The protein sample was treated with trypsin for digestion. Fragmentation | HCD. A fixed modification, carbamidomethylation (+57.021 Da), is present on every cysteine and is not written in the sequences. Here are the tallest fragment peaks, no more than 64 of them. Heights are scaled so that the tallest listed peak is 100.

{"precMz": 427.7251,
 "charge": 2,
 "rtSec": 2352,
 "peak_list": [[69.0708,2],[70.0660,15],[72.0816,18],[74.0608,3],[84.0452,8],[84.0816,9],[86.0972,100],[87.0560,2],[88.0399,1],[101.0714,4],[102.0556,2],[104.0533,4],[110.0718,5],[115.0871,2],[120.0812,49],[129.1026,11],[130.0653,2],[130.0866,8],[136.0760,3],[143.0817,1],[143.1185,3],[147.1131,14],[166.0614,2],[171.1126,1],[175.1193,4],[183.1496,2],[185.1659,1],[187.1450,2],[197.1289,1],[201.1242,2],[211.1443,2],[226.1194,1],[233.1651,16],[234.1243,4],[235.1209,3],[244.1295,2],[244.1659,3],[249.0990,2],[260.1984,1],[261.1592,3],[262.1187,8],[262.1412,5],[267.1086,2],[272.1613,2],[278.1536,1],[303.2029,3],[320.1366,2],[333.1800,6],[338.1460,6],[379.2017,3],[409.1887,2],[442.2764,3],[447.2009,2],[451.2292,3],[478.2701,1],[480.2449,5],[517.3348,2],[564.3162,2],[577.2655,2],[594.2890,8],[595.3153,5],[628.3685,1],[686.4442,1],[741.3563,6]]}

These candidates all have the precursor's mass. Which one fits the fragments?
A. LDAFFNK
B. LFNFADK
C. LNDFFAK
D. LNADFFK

Pick B, LFNFADK. Matched b and y fragment ions: 5 for A, 7 for B, 2 for C and 2 for D.

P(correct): 0.99
Fragment matches: K-NH3 immonium 84.08; L/I immonium 86.10; N immonium 87.06; D immonium 88.04; F immonium 120.08; y1-H2O 129.10; y1-NH3 130.09; y1 147.11; a2 233.17; internal FN-CO 234.12; y2-H2O 244.13; b2 261.16; internal FN 262.12; y2 262.14; y3 333.18; internal FNF 409.19; y4 480.24; y5-NH3 577.27; y5 594.29; y6 741.36